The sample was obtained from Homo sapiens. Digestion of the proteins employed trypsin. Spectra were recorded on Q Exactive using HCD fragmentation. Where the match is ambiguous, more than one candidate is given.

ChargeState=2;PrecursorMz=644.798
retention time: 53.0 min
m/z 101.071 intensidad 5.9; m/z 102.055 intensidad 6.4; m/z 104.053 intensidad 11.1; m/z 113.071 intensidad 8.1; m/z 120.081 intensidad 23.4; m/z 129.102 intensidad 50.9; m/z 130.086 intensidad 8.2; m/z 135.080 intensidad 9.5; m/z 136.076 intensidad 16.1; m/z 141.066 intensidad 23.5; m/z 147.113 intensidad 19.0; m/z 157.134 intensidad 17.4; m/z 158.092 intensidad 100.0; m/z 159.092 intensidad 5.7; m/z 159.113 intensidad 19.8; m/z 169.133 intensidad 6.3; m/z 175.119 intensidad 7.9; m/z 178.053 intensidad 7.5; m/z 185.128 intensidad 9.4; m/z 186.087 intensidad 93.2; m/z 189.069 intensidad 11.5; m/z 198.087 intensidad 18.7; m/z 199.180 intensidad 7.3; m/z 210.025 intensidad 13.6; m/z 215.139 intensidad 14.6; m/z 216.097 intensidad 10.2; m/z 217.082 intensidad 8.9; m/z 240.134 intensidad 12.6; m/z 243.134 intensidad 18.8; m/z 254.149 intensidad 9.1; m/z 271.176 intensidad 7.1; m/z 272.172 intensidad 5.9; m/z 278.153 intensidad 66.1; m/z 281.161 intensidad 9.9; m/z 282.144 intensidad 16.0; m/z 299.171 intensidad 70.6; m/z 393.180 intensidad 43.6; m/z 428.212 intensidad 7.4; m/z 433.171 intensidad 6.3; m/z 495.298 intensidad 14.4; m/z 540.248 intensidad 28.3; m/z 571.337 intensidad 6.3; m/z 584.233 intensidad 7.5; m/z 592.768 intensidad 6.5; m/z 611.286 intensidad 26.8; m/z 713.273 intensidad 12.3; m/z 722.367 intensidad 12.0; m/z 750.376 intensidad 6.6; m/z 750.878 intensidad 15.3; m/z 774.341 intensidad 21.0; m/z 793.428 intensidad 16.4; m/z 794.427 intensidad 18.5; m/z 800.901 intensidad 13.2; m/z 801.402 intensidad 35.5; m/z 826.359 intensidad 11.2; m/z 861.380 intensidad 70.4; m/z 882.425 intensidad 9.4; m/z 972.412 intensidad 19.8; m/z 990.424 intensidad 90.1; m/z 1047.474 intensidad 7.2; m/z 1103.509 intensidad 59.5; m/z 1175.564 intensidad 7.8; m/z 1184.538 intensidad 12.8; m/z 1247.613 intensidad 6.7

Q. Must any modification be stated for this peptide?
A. Yes, specifically deamidation on N9.

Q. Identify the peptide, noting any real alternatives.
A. NALESYAFN(deam)MK (confidence 0.99)

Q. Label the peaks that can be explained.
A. y1 = 147.113; y2 = 278.153; y3 = 393.180; y4 = 540.248; y5 = 611.286; y6 = 774.341; y7 = 861.380; y8 = 990.424; y9 = 1103.509; b2 = 186.087; b3 = 299.171; b4 = 428.212; y1-H2O = 129.102; y1-NH3 = 130.086; y8-H2O = 972.412; b3-H2O = 281.161; b3-NH3 = 282.144; a2 = 158.092; a3 = 271.176; int AL-CO = 157.134; int AL = 185.128; int LE-CO = 215.139; int ES = 217.082; int LE = 243.134; immonium E = 102.055; immonium M = 104.053; immonium F = 120.081; immonium Y = 136.076